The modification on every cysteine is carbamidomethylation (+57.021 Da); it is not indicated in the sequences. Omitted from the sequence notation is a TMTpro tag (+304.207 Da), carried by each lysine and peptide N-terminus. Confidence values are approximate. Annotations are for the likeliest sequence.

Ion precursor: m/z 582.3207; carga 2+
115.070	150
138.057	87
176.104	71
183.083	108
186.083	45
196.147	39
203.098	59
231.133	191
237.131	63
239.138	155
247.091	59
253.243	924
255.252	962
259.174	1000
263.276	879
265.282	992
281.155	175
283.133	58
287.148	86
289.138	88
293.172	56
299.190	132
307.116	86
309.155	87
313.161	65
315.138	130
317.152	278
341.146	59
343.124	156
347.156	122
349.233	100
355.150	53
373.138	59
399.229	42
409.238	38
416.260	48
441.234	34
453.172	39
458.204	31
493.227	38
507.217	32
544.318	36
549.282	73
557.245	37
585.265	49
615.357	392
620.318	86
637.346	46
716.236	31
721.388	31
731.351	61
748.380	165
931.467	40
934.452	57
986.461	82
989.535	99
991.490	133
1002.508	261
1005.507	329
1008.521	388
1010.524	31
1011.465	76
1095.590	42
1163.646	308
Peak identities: 416.260 [y3 +LQR], 544.318 [y4 +Q], 615.357 [y5 +A], 549.282 [b2 +ED], 620.318 [b3 +A], 748.380 [b4 +Q], 399.229 [y3-NH3], 731.351 [b4-NH3]
Sequence: EDAQLQR - 90%
Modifications: only the fixed ones
Intensity explained: 8%
Order not shown by the fragments: E1-D2, L5-R7

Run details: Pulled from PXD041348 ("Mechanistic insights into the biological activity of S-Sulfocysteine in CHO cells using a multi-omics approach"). The biological source of the sample is Cricetulus griseus. For digestion, trypsin was used. Mass spectrometer used: timsTOF Pro.